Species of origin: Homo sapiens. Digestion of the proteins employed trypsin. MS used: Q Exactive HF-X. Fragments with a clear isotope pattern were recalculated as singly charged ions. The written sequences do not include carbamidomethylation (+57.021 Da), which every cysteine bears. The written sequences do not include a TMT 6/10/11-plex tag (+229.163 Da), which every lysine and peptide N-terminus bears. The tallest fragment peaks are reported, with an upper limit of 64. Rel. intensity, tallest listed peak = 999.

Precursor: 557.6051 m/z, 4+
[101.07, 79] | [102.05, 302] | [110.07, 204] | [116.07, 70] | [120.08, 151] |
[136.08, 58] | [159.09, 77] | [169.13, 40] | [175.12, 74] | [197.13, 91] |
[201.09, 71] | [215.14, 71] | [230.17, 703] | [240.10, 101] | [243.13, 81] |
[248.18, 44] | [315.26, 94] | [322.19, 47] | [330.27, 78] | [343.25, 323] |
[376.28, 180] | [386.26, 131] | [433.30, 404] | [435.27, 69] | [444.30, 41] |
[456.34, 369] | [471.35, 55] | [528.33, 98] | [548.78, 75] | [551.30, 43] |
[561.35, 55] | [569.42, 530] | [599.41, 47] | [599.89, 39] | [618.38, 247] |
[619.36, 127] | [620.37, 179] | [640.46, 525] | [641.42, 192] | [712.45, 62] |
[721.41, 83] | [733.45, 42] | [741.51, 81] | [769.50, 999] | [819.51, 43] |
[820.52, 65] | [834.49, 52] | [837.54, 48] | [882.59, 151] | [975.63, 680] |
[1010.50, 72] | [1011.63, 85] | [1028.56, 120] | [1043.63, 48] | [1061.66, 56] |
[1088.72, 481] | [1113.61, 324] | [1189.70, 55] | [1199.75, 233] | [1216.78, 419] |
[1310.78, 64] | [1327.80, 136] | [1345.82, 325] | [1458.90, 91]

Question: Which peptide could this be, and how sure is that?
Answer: ILLAELEQLKGQGK, probability 0.99

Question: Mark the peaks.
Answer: 769.50 (b5); 230.17 (tag ion); 975.63 (y5); 569.42 (b3); 640.46 (b4); 1088.72 (y6); 1216.78 (y7); 433.30 (y2); 456.34 (b2); 1345.82 (y8); 343.25 (b1); 102.05 (imm(E)); 618.38 (y4); 1199.75 (y7-NH3); 376.28 (y1); 882.59 (b6); 1327.80 (y8-H2O); 315.26 (a1); 1458.90 (y9); 1011.63 (b7); 741.51 (a5); 243.13 (internal EL); 101.07 (imm(Q)); 201.09 (internal AE); 215.14 (internal EL-CO); 471.35 (internal LK); 561.35 (y3); 599.41 (internal QLK)

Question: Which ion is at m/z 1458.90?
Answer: The peak at m/z 1458.90 is y9: the last 9 residues (LEQLKGQGK), charge 1+.

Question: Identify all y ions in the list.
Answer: y1, y2, y3, y4, y5, y6, y7, y8 and y9.

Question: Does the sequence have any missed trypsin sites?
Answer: Yes; the enzyme missed 1, after K10.